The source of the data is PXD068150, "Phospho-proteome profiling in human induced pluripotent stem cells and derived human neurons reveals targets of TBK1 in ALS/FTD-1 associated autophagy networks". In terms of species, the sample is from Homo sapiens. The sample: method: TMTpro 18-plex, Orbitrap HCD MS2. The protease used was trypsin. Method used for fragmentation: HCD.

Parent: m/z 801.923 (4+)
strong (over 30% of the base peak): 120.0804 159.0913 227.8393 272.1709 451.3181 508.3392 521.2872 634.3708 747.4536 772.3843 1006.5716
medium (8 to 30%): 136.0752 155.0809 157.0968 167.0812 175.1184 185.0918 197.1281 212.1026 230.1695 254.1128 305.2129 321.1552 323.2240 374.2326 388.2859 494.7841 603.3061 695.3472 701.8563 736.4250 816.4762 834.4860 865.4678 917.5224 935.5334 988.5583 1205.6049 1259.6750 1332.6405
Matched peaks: y1 (451.3181), y2 (508.3392), y4 (736.4250), y5 (865.4678), y8 (1205.6049), y8++ (603.3061), y10++ (695.3472), y12++ (772.3843), b2 (521.2872), b3 (634.3708), b4 (747.4536), b5 (834.4860), b6 (935.5334), b7 (1006.5716), b5-H2O (816.4762), b6-H2O (917.5224), b7-H2O (988.5583), b10-H2O (1259.6750), int PG (155.0809), int PS-CO (157.0968), int PS-H2O (167.0812), int PS (185.0918), int VP (197.1281), int PN (212.1026), W immonium (159.0913), tag ion (305.2129)
Candidate: [TMTpro]-SEIISTAPSSWVVPGPSPNEENNGK[TMTpro] (prob. 0.99)
Mods: a TMTpro tag on the N-terminus and a TMTpro tag on K25; Chemical formula: C128[13C]14H224N32[15N]4O47; Theoretical neutral mass: 3203.6596 Da; Cleavages seen: 13 of 24; Source protein: BCL-6 corepressor (BCOR, Q6W2J9); Position in protein: 499-523; Observed mass: 3203.663 Da; Order not shown by the fragments: S1-E2, P8-V13, P14-G15, P16-S17, P18-E20